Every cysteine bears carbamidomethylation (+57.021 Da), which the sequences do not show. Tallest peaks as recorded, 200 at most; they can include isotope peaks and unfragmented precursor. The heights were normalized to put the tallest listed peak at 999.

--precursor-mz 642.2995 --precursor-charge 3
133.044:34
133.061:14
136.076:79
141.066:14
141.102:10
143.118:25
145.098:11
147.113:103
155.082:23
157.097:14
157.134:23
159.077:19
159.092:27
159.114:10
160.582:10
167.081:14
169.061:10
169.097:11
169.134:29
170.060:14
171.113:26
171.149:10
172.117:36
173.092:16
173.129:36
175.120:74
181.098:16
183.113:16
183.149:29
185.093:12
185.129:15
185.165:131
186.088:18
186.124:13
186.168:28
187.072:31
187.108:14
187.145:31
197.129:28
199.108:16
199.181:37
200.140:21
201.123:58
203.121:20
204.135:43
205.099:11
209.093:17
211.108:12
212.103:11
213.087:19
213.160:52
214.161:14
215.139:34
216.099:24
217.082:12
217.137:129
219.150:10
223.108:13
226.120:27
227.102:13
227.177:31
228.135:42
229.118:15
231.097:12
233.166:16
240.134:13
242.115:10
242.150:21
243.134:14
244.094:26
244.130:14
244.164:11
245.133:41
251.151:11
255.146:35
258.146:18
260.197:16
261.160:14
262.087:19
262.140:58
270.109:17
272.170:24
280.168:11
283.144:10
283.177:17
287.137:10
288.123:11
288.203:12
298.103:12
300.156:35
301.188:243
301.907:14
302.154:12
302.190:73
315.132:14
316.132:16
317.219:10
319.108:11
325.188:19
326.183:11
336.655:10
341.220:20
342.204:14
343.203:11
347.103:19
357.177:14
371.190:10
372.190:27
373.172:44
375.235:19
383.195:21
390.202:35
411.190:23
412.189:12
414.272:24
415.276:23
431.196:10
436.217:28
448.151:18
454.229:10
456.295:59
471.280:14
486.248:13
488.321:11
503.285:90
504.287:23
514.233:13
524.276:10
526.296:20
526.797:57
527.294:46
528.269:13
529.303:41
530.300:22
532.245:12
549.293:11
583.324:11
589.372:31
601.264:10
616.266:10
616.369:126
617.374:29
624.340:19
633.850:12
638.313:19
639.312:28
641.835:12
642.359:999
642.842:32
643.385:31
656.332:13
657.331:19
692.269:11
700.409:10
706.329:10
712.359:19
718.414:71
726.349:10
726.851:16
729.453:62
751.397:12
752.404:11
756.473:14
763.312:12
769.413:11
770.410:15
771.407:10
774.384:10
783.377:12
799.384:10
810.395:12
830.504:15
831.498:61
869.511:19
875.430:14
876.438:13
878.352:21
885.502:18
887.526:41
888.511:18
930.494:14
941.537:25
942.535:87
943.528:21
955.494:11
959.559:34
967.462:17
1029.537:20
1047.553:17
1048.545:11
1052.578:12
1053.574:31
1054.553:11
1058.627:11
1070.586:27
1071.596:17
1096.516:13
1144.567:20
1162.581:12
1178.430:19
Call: MLGETCADCGTILLQDK
Certainty: high, 99%
Modifications: only the fixed ones | Chemical formula: C78H133N21O29S3 | Theoretical neutral mass: 1923.8740 Da | Error: +1.4 ppm | Matched intensity: 20% | Backbone bonds with an ion: 15 of 16 | From protein: Protein ZNRD2 (ZNRD2, O60232) | Measured neutral mass: 1923.877 Da | Order taken from the database: M1-L2
Marked peaks:
  133.044 immonium C(cam)
  147.113 y1
  217.137 a2
  244.130 y2-H2O
  245.133 b2
  262.140 y2
  270.109 int. GET-H2O
  288.123 int. GET
  300.156 int. LGE
  302.154 b3
  319.108 int. CGT
  347.103 int. CAD
  357.177 int. LQD
  372.190 y3-H2O
  373.172 y3-NH3
  390.202 y3
  431.196 b4
  448.151 int. GETC
  503.285 y4
  504.287 y4 isotope
  514.233 b5-H2O
  524.276 y9²⁺
  532.245 b5
  616.369 y5
  617.374 y5 isotope
  692.269 b6
  729.453 y6
  763.312 b7
  830.504 y7
  869.511 y8-H2O
  878.352 b8
  887.526 y8
  1029.537 y9-H2O
  1047.553 y9
  1144.567 y10-H2O
  1162.581 y10
  1178.430 b11-H2O
Looks chimeric with: EPVQLETLSIR/2 at m/z 642.86, with y1 175.120, b2 227.102, y2 288.203, y3 375.235, b4 454.229, y4 488.321, y5 589.372, y6 718.414, y7 831.498, y8 959.559, y9 1058.627

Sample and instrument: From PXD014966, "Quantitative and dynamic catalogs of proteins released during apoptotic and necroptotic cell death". The sample comes from Homo sapiens. Conditions of this sample: time: 7 h; method: label-free. Digested with trypsin. Fragmented using HCD.